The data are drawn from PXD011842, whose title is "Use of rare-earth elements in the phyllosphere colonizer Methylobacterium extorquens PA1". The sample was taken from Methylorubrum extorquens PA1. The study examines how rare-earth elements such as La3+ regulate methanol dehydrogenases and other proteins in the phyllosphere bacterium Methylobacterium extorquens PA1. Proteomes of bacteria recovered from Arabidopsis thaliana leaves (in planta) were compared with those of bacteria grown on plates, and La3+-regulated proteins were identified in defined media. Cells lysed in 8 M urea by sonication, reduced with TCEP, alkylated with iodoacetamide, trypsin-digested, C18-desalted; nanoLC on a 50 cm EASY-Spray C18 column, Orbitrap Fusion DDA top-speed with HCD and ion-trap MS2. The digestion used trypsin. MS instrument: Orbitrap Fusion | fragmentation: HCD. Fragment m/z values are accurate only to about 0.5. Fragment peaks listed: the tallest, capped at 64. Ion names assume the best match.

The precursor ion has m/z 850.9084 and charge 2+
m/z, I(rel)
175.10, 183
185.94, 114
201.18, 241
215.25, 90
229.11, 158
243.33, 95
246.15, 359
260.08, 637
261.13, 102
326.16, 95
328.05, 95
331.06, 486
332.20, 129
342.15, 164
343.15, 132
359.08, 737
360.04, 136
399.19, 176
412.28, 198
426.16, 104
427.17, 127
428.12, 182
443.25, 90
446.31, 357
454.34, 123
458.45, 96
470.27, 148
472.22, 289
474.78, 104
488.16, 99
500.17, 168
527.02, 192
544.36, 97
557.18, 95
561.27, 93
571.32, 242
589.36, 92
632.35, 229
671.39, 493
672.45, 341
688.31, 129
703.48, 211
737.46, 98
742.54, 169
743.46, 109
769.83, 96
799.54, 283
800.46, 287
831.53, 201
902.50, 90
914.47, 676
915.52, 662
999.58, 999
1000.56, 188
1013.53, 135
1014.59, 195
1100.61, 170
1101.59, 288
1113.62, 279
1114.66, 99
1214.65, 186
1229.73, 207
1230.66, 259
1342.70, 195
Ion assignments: y1 = 175.10, y2 = 246.15, b3 = 260.08, b4 = 359.08, b4 13C = 360.04, b5-H2O = 454.34, b5 = 472.22, y6 = 671.39, b7 = 688.31, y7 = 742.54, y8 = 799.54, b9 = 902.50, y9 = 914.47, y10 = 1013.53, y11 = 1100.61, y12 = 1229.73, y13 = 1342.70
Plausible peptides: {"SGDVIESVN(+0.98)GAPVNDAR": "95%"}
Modified residues: deamidation on N9; Intensity explained: 35%; Backbone bonds with an ion: 11 of 16; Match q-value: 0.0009